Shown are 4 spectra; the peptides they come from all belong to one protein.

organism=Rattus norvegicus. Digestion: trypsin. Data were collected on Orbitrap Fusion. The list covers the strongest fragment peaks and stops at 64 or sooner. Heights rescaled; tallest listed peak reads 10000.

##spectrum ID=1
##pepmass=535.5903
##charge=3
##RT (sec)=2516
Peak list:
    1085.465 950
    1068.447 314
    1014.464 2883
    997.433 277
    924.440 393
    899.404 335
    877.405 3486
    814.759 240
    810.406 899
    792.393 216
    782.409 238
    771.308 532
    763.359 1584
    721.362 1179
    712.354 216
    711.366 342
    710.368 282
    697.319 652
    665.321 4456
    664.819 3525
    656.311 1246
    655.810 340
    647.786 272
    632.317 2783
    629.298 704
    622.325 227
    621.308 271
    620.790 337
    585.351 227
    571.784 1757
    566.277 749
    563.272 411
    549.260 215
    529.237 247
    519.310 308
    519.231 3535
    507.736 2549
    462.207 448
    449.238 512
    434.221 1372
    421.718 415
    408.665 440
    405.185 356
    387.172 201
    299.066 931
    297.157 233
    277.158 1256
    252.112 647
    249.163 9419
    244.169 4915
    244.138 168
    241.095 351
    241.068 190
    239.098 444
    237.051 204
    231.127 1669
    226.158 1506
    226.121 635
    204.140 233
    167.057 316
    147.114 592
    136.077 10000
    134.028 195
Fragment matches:
147.11	y1
244.17	y2
405.19	y3
462.21	y4
519.23	y5
632.32	y6
763.36	y7
877.41	y8
1014.46	y9
507.74	y9²⁺
571.78	y10²⁺
629.30	y11²⁺
664.82	y12²⁺
721.36	y13²⁺
277.16	b2
421.72	b7²⁺
226.16	y2-H2O
387.17	y3-H2O
997.43	y9-NH3
563.27	y10-NH3²⁺
620.79	y11-NH3²⁺
655.81	y12-H2O²⁺
656.31	y12-NH3²⁺
712.35	y13-H2O²⁺
710.37	b6-H2O
249.16	a2
252.11	int. HN
136.08	immonium Y
665.32	y12²⁺ iso1
Likeliest peptide: YIADKHNMLGGC(+58.01)PK (prob. 0.99)

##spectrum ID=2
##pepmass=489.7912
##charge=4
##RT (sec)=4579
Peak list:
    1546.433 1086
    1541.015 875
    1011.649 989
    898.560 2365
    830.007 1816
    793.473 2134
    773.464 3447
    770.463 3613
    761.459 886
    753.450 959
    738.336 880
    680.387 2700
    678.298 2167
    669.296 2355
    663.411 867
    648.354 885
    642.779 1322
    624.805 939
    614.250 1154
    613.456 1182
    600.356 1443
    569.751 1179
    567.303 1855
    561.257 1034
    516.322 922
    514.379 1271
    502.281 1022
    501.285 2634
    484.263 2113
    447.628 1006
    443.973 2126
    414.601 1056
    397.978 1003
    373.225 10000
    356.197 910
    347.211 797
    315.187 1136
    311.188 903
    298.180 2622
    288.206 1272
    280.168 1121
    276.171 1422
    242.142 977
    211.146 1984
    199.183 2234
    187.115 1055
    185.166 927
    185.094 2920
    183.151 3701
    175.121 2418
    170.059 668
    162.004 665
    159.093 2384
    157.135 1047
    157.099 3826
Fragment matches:
175.12	y1
276.17	y2
373.23	y3
187.12	y3²⁺
501.29	y4
600.36	y5
770.46	y7
898.56	y8
1011.65	y9
663.41	y11²⁺
773.46	y13²⁺
830.01	y14²⁺
185.09	b2
298.18	b3
356.20	y3-NH3
484.26	y4-NH3
242.14	y4-H2O²⁺
280.17	b3-H2O
157.10	a2
183.15	int. PI-CO
211.15	int. PI
315.19	int. WK
159.09	immonium W
Likeliest peptide: SPILGYWKIKGLVQPTR (prob. 0.99)

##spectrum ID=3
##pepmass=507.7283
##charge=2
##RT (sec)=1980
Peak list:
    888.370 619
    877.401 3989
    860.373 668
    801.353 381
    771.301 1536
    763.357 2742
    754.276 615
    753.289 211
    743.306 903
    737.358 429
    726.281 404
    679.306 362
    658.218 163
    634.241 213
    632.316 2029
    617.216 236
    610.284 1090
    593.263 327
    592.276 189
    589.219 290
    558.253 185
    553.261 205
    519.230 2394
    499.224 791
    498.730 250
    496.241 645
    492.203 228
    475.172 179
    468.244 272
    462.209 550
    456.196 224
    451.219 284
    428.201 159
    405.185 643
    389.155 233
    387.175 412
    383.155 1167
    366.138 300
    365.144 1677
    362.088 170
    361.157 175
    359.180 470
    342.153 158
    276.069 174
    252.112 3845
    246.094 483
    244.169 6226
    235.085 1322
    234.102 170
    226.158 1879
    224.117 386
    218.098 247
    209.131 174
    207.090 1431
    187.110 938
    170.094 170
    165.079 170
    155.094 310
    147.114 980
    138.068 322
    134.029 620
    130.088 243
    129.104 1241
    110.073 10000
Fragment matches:
147.11	y1
244.17	y2
405.19	y3
462.21	y4
519.23	y5
632.32	y6
763.36	y7
877.40	y8
252.11	b2
383.16	b3
496.24	b4
553.26	b5
610.28	b6
771.30	b7
129.10	y1-H2O
130.09	y1-NH3
226.16	y2-H2O
387.18	y3-H2O
860.37	y8-NH3
234.10	b2-H2O
235.09	b2-NH3
365.14	b3-H2O
592.28	b6-H2O
593.26	b6-NH3
753.29	b7-H2O
754.28	b7-NH3
224.12	a2
468.24	a4
743.31	a7
498.73	prec-H2O²⁺
499.22	prec-NH3²⁺
218.10	int. NM-CO
246.09	int. NM
276.07	int. GGC(+58.01)
359.18	int. NML
389.16	int. LGGC(+58.01)
110.07	immonium H
Likeliest peptide: HNMLGGC(+58.01)PK (prob. 0.99)

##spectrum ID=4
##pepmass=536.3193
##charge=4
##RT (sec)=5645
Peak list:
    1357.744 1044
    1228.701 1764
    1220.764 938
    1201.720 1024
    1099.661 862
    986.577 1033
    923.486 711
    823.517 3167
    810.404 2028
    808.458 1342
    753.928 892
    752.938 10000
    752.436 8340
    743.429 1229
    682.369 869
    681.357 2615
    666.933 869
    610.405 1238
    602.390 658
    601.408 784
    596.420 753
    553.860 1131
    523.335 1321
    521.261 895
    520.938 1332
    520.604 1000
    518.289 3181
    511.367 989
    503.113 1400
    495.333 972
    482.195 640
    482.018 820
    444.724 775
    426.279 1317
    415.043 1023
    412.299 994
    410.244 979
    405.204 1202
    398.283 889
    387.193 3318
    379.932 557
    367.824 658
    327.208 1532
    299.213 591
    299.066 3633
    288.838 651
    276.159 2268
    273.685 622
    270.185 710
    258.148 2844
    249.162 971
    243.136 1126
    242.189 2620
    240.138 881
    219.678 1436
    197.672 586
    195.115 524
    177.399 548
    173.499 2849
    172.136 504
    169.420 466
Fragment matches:
276.16	y2
405.20	y3
518.29	y4
681.36	y5
810.40	y6
923.49	y7
752.44	y12²⁺
242.19	b2
299.21	b3
412.30	b4
511.37	b5
553.86	b10²⁺
610.41	b11²⁺
258.15	y2-H2O
387.19	y3-H2O
743.43	y12-H2O²⁺
601.41	b11-H2O²⁺
270.19	int. GLV
398.28	int. KGLV
752.94	y12²⁺ iso1
Likeliest peptide: IKGLVQPTRLLLEYLEEK (prob. 0.99)

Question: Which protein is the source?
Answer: Glutathione S-transferase class-mu 26 kDa isozyme (P08515, Schistosoma japonicum).

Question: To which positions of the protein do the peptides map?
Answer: SPILGYWKIKGLVQPTR (2-18), IKGLVQPTRLLLEYLEEK (10-27), YIADKHNMLGGCPK (74-87), HNMLGGCPK (79-87).

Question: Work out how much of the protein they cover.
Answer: They account for 40 of the protein's 218 residues (18%).